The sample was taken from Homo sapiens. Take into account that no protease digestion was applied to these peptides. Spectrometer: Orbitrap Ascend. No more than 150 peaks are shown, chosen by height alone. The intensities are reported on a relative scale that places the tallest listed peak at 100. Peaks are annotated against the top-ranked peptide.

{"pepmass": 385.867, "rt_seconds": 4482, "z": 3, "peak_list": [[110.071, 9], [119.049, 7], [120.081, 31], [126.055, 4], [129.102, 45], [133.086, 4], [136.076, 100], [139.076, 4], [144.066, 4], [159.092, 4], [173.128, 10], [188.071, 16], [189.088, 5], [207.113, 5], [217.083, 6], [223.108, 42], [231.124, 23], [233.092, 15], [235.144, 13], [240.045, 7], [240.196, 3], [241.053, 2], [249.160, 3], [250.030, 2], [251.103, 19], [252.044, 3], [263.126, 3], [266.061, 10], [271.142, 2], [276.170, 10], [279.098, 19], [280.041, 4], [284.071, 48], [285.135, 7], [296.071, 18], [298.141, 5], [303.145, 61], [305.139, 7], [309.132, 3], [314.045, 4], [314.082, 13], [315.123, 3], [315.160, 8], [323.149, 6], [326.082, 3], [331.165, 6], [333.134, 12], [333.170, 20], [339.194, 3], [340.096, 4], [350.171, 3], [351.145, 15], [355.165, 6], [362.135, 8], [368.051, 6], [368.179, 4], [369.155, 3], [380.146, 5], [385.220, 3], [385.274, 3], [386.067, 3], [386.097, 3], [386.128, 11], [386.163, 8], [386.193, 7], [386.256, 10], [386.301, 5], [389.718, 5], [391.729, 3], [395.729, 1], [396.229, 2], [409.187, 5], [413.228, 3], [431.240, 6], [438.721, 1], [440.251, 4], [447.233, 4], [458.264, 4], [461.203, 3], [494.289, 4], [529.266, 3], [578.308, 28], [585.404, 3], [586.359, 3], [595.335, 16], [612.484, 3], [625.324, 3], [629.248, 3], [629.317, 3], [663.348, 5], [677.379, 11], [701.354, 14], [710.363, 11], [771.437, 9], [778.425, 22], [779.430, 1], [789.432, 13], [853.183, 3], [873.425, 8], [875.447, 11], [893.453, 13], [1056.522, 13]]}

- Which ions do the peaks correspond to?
  imm(H)	110.071
imm(F)	120.081
imm(Y)	136.076
a2	235.144
y2-H2O	285.135
y2	303.145
y5++	339.194
a3	350.171
internal YDT-H2O	362.135
internal YDT	380.146
y6++	389.718
y3-H2O	413.228
y3	431.240
y7-NH3++	438.721
y7++	447.233
b4-H2O	461.203
y4	578.308
y5	677.379
y6	778.425
y6 M+1	779.430
y7-H2O	875.447
y7	893.453
y8	1056.522

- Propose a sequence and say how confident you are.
  VYDTVFKHF
Posterior probability: 0.99

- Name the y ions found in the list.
  y2, y3, y4, y5, y6, y7 and y8.

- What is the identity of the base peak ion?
  That peak, m/z 136.076, is imm(Y): the immonium ion of tyrosine.

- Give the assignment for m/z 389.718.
  m/z 389.718 is y6++: the last 6 residues (TVFKHF), charge 2+.